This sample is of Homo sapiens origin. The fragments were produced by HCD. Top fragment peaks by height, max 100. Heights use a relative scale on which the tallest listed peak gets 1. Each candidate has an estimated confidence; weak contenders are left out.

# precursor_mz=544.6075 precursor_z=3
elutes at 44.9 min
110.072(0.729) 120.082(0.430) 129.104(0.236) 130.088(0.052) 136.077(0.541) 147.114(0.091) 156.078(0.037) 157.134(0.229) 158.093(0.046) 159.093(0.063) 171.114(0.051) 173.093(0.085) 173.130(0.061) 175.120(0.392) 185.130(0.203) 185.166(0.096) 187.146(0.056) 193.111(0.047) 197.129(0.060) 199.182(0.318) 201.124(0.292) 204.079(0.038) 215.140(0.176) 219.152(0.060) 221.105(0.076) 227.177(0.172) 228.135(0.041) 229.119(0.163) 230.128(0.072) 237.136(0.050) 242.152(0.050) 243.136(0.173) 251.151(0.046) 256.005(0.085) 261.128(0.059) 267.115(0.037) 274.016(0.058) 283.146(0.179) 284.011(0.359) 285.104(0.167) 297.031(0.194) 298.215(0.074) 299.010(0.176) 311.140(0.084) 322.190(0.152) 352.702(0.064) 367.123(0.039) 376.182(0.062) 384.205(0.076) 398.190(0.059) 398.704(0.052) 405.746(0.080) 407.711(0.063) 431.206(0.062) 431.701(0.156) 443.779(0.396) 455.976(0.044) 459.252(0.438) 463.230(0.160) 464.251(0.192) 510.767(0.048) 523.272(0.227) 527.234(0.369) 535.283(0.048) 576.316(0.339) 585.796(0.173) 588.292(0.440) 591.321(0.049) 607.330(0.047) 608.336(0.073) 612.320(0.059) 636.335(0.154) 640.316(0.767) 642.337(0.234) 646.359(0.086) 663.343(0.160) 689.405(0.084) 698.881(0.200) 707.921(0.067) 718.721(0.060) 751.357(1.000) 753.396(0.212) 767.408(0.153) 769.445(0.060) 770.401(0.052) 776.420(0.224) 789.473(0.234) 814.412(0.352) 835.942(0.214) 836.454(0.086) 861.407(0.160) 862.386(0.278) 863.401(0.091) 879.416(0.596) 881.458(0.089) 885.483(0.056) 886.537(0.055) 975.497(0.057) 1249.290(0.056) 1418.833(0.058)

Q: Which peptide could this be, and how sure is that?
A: HM(+15.99)LELLQYEHFR
Match confidence: 99%

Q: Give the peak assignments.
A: 175.120 = y1 +R; 322.190 = y2 +F; 459.252 = y3 +H; 230.128 = y3++; 588.292 = y4 +E; 751.357 = y5 +Y; 376.182 = y5++; 879.416 = y6 +Q; 285.104 = b2 +HM(+15.99); 398.190 = b3 +L; 527.234 = b4 +E; 640.316 = b5 +L; 753.396 = b6 +L; 881.458 = b7 +Q; 158.093 = y1-NH3; 861.407 = y6-H2O; 862.386 = y6-NH3; 431.206 = y6-H2O++; 431.701 = y6-NH3++; 221.105 = b2-CH4SO; 463.230 = b4-CH4SO; 576.316 = b5-CH4SO; 689.405 = b6-CH4SO; 612.320 = a5; 523.272 = precursor-CH4SO+++; 199.182 = internal LL-CO; 215.140 = internal LE-CO; 227.177 = internal LL; 242.152 = internal LQ; 243.136 = internal LE; 261.128 = internal M(+15.99)L; 110.072 = immonium H; 120.082 = immonium F; 136.077 = immonium Y

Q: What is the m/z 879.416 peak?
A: The peak at m/z 879.416 is assigned to y6, which represents the last 6 residues (QYEHFR), charge 1+.

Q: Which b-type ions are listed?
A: b2, b3, b4, b5, b6 and b7.

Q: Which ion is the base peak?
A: That peak, m/z 751.357, is y5: the last 5 residues (YEHFR), charge 1+.

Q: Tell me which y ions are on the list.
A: y1, y2, y3, y4, y5 and y6.